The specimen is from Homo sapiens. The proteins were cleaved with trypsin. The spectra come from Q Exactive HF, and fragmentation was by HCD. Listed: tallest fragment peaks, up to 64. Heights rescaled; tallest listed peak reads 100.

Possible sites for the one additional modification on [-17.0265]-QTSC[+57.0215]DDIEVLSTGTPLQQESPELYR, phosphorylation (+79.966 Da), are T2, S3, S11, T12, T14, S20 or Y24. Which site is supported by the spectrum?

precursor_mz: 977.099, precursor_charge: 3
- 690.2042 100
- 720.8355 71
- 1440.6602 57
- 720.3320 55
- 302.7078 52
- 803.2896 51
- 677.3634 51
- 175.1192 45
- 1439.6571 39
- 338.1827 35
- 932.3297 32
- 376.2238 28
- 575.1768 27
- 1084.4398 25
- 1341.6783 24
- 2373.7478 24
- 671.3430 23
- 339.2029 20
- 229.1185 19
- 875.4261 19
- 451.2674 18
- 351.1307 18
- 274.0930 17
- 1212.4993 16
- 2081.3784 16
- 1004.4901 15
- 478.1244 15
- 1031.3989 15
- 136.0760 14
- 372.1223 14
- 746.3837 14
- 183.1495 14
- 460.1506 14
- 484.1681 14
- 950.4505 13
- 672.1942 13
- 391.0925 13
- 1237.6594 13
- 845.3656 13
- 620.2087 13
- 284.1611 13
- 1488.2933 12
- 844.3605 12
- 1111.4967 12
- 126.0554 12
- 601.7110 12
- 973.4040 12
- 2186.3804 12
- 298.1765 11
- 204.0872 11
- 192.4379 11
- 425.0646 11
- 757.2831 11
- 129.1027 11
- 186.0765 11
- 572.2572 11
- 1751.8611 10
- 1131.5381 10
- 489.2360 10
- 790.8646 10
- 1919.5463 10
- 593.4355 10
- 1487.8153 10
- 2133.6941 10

Site: S20. Peptide: [-17.0265]-QTSC[+57.0215]DDIEVLSTGTPLQQES[+79.9663]PELYR. Putting the modification on S20 matches y2 at 338.1827, y3 at 451.2674 and y5 at 677.3634; putting it on Y24 does not. Supporting ion data: y11++ at 720.3320, y6 at 844.3605 and y11 at 1439.6571. Fit: S20, not T14. Take y11++ at 720.3320, y6 at 844.3605 and y11 at 1439.6571: this evidence fits S20 and not T12.

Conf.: 99%
Interpreted peaks:
mz,ion
690.2042,b6
720.8355,y11++ 13C
1440.6602,y11 13C
720.3320,y11++
803.2896,b7
677.3634,y5
175.1192,y1
1439.6571,y11
338.1827,y2
932.3297,b8
575.1768,b5
1084.4398,y8-NH3
1341.6783,y11-H3PO4
671.3430,y11-H3PO4++
339.2029,internal PLQ
229.1185,internal DI
875.4261,y7-H3PO4
451.2674,y3
1212.4993,y9-NH3
478.1244,internal SC[+57.0215]DD
1031.3989,b9
136.0760,Imm-Y
746.3837,y6-H3PO4
460.1506,b4
672.1942,b6-H2O
391.0925,internal C[+57.0215]DD
845.3656,y6 13C
844.3605,y6
973.4040,y7
1131.5381,y9-H3PO4